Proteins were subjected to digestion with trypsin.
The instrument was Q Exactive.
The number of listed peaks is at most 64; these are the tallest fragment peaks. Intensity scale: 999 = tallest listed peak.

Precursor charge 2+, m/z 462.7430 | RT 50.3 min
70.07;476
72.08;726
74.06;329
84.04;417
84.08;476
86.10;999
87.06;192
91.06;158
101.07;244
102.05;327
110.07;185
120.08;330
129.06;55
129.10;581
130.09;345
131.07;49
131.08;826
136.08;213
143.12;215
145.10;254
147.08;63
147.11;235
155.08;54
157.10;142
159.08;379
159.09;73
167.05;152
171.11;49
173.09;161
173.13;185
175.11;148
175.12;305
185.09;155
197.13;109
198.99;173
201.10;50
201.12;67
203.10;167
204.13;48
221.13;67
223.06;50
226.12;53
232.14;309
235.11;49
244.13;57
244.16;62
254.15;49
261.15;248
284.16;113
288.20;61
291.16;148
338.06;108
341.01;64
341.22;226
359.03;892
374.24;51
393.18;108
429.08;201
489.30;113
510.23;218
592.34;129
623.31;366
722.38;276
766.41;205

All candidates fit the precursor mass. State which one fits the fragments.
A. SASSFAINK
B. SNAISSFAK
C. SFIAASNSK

It is A, SASSFAINK. b and y ions with a match: 6 for A, 1 for B and 2 for C.

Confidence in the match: 0.99
Fragment ions:
ion	m/z
imm L/I	86.10
a2	131.08
y1-18	129.10
imm K-17	84.08
b2	159.08
y1-17	130.09
imm F	120.08
y2	261.15
y1	147.11
y7	766.41
imm N	87.06
y5	592.34
int ASSF	393.18
y2-17	244.13
y3	374.24